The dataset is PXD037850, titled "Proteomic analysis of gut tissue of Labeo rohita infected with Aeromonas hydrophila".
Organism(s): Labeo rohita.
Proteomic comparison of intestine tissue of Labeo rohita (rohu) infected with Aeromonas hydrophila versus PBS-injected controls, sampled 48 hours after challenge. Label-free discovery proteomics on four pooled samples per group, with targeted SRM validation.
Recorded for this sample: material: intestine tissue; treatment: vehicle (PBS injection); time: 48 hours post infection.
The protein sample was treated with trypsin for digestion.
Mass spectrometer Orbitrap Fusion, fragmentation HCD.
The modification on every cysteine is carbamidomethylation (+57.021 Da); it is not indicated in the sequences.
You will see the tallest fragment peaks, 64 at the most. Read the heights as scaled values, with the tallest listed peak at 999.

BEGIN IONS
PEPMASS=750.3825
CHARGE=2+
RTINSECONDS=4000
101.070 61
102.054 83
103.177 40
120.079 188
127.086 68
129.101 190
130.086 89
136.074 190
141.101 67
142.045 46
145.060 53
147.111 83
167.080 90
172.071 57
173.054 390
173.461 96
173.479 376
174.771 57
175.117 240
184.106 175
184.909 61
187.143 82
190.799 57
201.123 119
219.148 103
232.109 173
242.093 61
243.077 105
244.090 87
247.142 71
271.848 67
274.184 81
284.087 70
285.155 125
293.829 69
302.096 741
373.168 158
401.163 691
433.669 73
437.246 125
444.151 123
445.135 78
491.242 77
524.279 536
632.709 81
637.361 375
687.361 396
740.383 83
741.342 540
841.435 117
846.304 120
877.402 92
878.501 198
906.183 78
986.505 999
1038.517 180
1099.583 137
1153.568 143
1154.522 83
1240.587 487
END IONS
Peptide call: (carb)-EEVLPTTPVSEQK (fairly high)
Modifications: carbamylation on the N-terminus
Chemical formula: C64H106N16O25
Calculated mass: 1498.7515 Da
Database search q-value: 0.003
From protein: DNA-(apurinic or apyrimidinic site) lyase (ROHU_014295, A0A498NTE0)
Protein positions: 222-234
Species: Labeo rohita
Residues whose order the peaks leave open: P5-T7, P8-V9, S10-Q12
Labelled peaks:
imm(Q): 101.070
imm(E): 102.054
y1-H2O: 129.101
y1-NH3: 130.086
a1: 145.060
y1: 147.111
b1: 173.054
b2-H2O: 284.087
b2: 302.096
a3: 373.168
b3: 401.163
y4: 491.242
y6: 687.361
y9: 986.505
y10: 1099.583